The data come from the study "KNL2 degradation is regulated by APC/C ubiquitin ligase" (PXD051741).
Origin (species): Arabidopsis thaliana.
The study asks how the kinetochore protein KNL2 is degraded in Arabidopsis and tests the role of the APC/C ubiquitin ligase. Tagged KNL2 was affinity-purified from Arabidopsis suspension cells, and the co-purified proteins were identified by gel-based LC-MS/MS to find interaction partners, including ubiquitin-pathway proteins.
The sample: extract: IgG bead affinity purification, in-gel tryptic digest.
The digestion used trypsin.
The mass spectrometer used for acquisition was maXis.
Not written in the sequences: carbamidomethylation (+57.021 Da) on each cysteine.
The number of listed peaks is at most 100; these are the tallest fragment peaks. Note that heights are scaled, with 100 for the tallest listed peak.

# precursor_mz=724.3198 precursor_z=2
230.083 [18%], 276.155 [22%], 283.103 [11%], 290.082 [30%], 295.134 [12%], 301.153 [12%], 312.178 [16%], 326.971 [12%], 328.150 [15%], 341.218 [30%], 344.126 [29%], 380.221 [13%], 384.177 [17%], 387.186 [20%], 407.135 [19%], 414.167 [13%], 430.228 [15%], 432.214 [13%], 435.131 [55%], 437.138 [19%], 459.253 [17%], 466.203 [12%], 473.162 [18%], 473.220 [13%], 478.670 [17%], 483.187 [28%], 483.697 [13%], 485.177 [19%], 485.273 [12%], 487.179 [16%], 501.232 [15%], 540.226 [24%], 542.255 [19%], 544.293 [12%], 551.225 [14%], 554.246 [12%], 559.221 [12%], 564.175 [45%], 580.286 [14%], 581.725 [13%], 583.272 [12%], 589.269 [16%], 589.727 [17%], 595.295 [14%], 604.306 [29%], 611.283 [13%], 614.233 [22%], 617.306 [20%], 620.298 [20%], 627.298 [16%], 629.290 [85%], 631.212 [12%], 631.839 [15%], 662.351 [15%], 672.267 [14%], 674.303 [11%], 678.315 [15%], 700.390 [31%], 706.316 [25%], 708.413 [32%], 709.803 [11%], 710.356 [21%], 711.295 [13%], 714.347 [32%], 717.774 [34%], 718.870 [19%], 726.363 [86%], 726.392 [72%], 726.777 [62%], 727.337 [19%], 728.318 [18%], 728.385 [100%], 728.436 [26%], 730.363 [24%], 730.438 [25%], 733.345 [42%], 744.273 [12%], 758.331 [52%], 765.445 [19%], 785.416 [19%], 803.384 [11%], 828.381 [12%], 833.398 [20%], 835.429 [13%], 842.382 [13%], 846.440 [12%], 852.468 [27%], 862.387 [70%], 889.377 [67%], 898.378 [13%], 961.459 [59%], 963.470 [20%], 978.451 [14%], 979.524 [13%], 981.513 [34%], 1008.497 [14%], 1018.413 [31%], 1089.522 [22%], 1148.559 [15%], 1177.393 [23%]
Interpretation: NDEQVEEGSLDGR
Probability correct: 90%
Mods: none | Calculated monoisotopic mass: 1446.6223 Da | Precursor mass error: +1.9 ppm | Bonds covered: 5 of 12
Matched peaks: b4 (487.179), y6 (604.306), y7 (733.345), y8 (862.387), y9 (961.459), y10 (1089.522)